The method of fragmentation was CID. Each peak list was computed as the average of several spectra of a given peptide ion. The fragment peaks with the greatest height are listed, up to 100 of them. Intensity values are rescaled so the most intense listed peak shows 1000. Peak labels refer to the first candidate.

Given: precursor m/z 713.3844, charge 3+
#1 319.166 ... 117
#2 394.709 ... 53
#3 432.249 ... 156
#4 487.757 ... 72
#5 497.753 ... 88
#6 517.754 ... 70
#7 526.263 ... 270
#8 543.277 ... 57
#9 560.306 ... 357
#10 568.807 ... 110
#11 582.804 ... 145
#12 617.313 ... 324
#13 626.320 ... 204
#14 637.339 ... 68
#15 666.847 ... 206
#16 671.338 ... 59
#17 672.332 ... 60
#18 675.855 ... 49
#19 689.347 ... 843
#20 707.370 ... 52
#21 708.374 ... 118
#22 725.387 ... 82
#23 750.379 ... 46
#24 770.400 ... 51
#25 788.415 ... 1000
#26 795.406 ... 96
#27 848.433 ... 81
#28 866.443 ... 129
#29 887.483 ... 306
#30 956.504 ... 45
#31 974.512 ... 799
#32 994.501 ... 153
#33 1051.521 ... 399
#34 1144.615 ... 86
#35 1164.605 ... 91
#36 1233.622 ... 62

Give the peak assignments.
319.166 [y3+ +SGR], 432.249 [y4+ +I], 560.306 [y5+ +Q], 689.347 [y6+ +E], 788.415 [y7+ +V], 394.709 [y7++], 887.483 [y8+ +V], 974.512 [y9+ +S], 487.757 [y9++], 1144.615 [y11+ +GI], 637.339 [b6+], 708.374 [b7+ +A], 795.406 [b8+ +S], 866.443 [b9+ +A], 994.501 [b10+ +Q], 497.753 [b10++], 1051.521 [b11+ +G], 526.263 [b11++], 1164.605 [b12+ +I], 582.804 [b12++], 626.320 [b13++ +S], 675.855 [b14++ +V], 725.387 [b15++ +V], 543.277 [y5-NH3+], 671.338 [y6-H2O+], 770.400 [y7-H2O+], 956.504 [y9-H2O+], 848.433 [b9-H2O+], 517.754 [b11-NH3++], 1233.622 [b13-H2O+], 617.313 [b13-H2O++], 666.847 [b14-H2O++], 707.370 [precursor-H2O+++]

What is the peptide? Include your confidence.
LMLAHAASAQGISVVEQISGR [99%]